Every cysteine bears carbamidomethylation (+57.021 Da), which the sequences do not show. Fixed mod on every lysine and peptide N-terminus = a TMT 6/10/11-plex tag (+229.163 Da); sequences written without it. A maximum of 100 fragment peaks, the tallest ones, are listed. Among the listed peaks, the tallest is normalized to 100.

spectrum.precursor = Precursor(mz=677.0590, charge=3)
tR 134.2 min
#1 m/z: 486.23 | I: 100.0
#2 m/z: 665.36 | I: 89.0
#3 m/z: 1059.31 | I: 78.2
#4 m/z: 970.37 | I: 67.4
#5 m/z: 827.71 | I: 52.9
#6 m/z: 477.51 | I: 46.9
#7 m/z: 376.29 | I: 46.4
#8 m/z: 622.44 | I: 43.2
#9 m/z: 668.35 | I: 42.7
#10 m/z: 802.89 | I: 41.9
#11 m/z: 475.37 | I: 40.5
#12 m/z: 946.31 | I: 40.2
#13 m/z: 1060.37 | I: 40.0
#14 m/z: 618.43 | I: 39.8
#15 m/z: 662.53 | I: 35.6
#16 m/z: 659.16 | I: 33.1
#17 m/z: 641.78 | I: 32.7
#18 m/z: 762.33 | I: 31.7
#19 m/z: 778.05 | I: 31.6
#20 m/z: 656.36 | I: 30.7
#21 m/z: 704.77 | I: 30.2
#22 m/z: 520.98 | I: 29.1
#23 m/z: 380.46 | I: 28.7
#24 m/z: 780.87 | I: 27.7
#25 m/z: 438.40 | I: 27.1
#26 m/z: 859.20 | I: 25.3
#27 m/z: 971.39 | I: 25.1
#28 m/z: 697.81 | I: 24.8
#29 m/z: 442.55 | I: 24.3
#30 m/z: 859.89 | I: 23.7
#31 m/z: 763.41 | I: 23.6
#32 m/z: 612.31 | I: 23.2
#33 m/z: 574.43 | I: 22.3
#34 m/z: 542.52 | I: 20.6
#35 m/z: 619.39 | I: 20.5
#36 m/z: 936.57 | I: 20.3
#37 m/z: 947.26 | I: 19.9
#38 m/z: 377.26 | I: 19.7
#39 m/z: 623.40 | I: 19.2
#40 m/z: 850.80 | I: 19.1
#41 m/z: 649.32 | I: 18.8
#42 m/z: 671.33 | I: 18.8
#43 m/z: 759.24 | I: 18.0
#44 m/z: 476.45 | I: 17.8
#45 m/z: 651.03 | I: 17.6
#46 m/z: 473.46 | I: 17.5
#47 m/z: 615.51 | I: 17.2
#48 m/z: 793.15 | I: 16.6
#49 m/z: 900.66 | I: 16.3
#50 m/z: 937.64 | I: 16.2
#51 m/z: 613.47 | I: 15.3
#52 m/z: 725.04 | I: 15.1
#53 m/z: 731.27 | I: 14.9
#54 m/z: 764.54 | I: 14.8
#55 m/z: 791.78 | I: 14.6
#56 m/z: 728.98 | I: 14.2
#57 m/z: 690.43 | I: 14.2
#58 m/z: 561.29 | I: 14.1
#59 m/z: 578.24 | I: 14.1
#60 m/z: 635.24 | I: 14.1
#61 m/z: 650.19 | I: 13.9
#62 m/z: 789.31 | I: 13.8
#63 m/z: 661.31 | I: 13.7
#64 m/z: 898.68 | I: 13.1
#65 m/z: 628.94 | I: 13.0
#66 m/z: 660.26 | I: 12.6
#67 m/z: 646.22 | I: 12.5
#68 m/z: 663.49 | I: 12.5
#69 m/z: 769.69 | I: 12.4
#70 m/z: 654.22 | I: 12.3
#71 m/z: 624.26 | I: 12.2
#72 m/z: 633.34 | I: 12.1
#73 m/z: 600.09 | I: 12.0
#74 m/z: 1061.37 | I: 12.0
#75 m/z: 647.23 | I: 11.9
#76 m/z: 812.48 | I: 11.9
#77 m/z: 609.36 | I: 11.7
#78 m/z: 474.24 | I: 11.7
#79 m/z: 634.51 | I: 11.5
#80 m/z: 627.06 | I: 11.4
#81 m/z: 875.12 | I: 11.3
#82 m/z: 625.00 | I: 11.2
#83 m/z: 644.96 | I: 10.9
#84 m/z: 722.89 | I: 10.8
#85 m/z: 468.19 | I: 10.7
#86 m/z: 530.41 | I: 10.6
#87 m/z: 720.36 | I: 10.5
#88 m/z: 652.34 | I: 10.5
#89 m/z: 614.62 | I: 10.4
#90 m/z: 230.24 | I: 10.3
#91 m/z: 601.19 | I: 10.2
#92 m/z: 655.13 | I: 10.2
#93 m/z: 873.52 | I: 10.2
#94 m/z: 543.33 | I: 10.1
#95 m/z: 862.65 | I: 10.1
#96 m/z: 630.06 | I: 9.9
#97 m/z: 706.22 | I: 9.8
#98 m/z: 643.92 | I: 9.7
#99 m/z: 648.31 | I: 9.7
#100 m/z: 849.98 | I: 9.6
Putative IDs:
  FPSSNLAIPNHFVK [0.99]
Modifications: only the fixed ones; Chemical formula: C90[13C]8H151N21[15N]2O23; Precursor error: -0.5 ppm; Source protein: DNA polymerase epsilon subunit 2 (POLE2, P56282); Location: 430-443; Protein's organism: Homo sapiens; Measured neutral mass: 2028.155 Da; Residues whose order the peaks leave open: F1-S3, S4-N5, L6-A7
Fragment ions: 376.29 is y_1, 475.37 is y_2, 530.41 is b_8++, 542.52 is y_7++, 561.29 is b_3, 622.44 is y_3, 623.40 is y_3 13C, 704.77 is b_11++, 759.24 is y_4, 762.33 is b_5, 778.05 is b_12++, 827.71 is b_13++, 873.52 is y_5, 946.31 is b_7, 947.26 is b_7 13C, 970.37 is y_6, 971.39 is y_6 13C

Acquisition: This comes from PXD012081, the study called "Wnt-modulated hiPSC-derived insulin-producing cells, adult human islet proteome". organism=Homo sapiens. Experimental condition: run type: fraction series; material: hiPSC-derived pancreatic endocrine cells and adult pancreatic islets (mixed in TMT pool); extract: basic pH reversed-phase peptide fraction. Proteins were proteolysed with trypsin. Instrument: Orbitrap Fusion (fragmentation by CID). Expect fragment mass errors of up to 0.5 m/z.